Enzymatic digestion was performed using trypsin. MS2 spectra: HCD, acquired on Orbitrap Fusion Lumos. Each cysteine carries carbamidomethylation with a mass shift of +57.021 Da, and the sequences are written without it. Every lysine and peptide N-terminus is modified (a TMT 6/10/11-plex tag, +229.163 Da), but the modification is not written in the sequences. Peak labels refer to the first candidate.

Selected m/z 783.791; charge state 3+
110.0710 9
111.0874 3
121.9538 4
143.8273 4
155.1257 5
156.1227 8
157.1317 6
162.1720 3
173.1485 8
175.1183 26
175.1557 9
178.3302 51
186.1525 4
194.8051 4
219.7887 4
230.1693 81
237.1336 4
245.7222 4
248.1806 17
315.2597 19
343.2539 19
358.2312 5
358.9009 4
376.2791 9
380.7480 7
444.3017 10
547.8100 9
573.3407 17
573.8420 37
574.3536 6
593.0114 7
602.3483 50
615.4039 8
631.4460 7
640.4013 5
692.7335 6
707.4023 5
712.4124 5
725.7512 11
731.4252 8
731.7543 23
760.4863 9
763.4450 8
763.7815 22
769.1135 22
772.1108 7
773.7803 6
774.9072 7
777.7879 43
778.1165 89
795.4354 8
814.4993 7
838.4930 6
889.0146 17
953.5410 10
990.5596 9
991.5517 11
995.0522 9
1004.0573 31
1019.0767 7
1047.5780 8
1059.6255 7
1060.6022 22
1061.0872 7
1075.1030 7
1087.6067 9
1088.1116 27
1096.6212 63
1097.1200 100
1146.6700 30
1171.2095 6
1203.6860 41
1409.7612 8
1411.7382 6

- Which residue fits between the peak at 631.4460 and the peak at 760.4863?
  The interval measures 129.0403 and matches glutamate (E), residue mass 129.0426.

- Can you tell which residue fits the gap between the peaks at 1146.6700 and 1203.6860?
  The gap equals 57.0160 and corresponds to glycine (G), which has a residue mass of 57.0215.

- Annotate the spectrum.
  precursor-NH3 3+ (778.1165), intact tag (230.1693), b7 2+ (602.3483), precursor-H2O 3+ (777.7879), b7 (1203.6860), b6 2+ (573.8420), y14 2+ (1004.0573), b6 (1146.6700), b14 2+ (1088.1116), y1 (175.1183), b1 (343.2539), a1 (315.2597), y12 2+ (889.0146), b3 (573.3407), b2 (444.3017), y13 2+ (953.5410), y4 (760.4863), y14-H2O 2+ (995.0522), b11 2+ (795.4354), y7 (1059.6255), y3 (631.4460), y4 2+ (380.7480), y12 3+ (593.0114), y11 2+ (838.4930)

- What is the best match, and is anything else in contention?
  LTETKDGSGLEEKVR (99%)